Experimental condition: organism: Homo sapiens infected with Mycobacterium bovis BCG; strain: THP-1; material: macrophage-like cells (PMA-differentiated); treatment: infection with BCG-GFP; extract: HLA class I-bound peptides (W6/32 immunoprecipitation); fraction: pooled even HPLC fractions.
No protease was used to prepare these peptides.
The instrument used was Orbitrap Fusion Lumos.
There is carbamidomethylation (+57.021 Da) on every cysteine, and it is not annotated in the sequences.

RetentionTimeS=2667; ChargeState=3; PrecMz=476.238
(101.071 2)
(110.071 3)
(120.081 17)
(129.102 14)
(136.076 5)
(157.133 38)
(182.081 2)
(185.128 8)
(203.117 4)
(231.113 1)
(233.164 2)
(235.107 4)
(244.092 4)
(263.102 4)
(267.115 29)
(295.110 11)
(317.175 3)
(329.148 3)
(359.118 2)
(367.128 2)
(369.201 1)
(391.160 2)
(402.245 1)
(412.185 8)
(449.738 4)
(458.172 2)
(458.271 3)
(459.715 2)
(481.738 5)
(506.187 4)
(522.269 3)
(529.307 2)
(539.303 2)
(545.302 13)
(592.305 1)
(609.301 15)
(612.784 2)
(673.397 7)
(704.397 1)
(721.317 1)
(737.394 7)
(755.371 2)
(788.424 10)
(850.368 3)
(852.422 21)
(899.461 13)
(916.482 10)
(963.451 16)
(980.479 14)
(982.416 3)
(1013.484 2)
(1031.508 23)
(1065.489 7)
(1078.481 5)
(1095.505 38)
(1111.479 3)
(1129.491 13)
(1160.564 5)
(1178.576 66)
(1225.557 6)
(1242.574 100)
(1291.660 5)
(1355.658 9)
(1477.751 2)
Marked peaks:
| m/z | ion |
|---|---|
| 522.269 | y4 |
| 609.301 | y5 |
| 737.394 | y6 |
| 369.201 | y6++ |
| 852.422 | y7 |
| 980.479 | y8 |
| 1095.505 | y9 |
| 1242.574 | y10 |
| 1355.658 | y11 |
| 185.128 | b2 |
| 458.271 | y4-CH4SO |
| 545.302 | y5-CH4SO |
| 673.397 | y6-CH4SO |
| 788.424 | y7-CH4SO |
| 916.482 | y8-CH4SO |
| 963.451 | y8-NH3 |
| 481.738 | y8-H2O++ |
| 1031.508 | y9-CH4SO |
| 1078.481 | y9-NH3 |
| 1178.576 | y10-CH4SO |
| 1225.557 | y10-NH3 |
| 612.784 | y10-H2O++ |
| 1291.660 | y11-CH4SO |
| 157.133 | a2 |
| 235.107 | int FD-CO |
| 244.092 | int DQ |
| 263.102 | int FD |
| 359.118 | int DQD |
| 391.160 | int FDQ |
| 506.187 | int FDQD |
| 101.071 | imm Q |
| 120.081 | imm F |
Hits:
#1 ALFDQDKSSM(ox)RL - near certain
Modifications: oxidation on M10
Monoisotopic mass: 1425.6922 Da
Matched intensity: 75%
Bond coverage: 8 of 11
Source protein: Copine-2 (CPNE2, Q96FN4)
Residues: 94-105
Measured neutral mass: 1425.692 Da
Stretches of unproven order: S9-L12